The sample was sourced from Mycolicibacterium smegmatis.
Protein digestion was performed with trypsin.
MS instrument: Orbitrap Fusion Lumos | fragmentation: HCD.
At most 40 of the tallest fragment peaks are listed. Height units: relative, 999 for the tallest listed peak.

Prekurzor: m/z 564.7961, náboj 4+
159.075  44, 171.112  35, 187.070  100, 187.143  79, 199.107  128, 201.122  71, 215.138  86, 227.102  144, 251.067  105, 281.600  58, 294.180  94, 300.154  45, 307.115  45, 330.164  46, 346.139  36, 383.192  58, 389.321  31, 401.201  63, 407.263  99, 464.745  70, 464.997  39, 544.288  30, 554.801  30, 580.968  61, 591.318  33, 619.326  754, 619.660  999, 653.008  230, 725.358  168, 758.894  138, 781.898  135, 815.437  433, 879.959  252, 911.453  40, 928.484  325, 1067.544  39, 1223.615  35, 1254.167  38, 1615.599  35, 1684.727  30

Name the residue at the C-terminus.
Lysine [K].

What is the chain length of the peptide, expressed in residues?
19 residues long.

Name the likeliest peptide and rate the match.
ADITPELQAHLRYPEDLFK (almost certain)

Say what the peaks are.
a2: 159.075
internal TP-CO: 171.112
b2: 187.070
internal IT-CO: 187.143
internal TP: 199.107
internal IT: 215.138
internal PE: 227.102
y2: 294.180
b3: 300.154
internal DIT: 330.164
b4-H2O: 383.192
b4: 401.201
y3: 407.263
y15+++: 619.326
y15+++ M+1: 619.660
y16+++: 653.008
y12++: 758.894
y13++: 815.437
y14++: 879.959
y7: 911.453
y15++: 928.484
y8: 1067.544

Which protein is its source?
UPF0182 protein MSMEG_1959/MSMEI_1915 (MSMEG_1959, A0QTT7), residues 688 to 706.

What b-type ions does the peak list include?
b2, b3 and b4.

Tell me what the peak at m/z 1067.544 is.
m/z 1067.544 is labelled y8, which refers to the last 8 residues (RYPEDLFK), charge 1+.

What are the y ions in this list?
y2, y3, y7, y8, y12, y13, y14, y15 and y16.